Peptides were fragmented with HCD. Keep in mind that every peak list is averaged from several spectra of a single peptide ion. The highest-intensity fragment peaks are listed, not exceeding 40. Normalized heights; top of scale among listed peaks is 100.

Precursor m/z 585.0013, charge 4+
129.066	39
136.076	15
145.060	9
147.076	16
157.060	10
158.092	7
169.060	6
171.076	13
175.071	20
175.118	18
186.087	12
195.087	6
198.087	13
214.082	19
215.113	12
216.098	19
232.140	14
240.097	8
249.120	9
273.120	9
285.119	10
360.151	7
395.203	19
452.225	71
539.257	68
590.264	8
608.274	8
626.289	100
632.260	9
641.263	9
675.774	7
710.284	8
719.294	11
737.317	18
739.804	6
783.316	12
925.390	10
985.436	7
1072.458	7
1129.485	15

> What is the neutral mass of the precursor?
2335.976 Da, from (m/z − 1.00728) × 4.

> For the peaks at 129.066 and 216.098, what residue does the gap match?
Here the gap is 87.032, a match for serine (S) with its residue mass of 87.032.

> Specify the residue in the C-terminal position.
Residue: arginine (R).

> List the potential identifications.
GASSGQSSSHGQHGSGSSQSSGYGR [99%]

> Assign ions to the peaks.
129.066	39 b(2)
136.076	15 Y immonium
145.060	9 internal SG
147.076	16 internal SS-CO
157.060	10 internal SS-H2O
158.092	7 y(1)-NH3
169.060	6 ?
171.076	13 ?
175.071	20 internal SS
175.118	18 y(1)
186.087	12 internal GQ
195.087	6 internal HG
198.087	13 b(3)-H2O
214.082	19 ?
215.113	12 y(2)-NH3
216.098	19 b(3)
232.140	14 y(2)
240.097	8 ?
249.120	9 ?
273.120	9 internal SGQ
285.119	10 b(4)-H2O
360.151	7 b(5)
395.203	19 y(3)
452.225	71 y(4)
539.257	68 y(5)
590.264	8 ?
608.274	8 y(6)-H2O
626.289	100 y(6)
632.260	9 ?
641.263	9 ?
675.774	7 ?
710.284	8 ?
719.294	11 ?
737.317	18 y(7)-NH3
739.804	6 b(17)-H2O(2+)
783.316	12 b(18)-H2O(2+)
925.390	10 y(19)(2+)
985.436	7 y(10)
1072.458	7 y(11)
1129.485	15 y(12)

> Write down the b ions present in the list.
b2, b3 and b5.

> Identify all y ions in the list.
y1, y2, y3, y4, y5, y6, y10, y11, y12 and y19.

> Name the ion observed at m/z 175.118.
m/z 175.118 corresponds to y(1), i.e. the last residue (R), charge 1+.

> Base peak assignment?
The signal at m/z 626.289 corresponds to y(6), namely the last 6 residues (SSGYGR), charge 1+.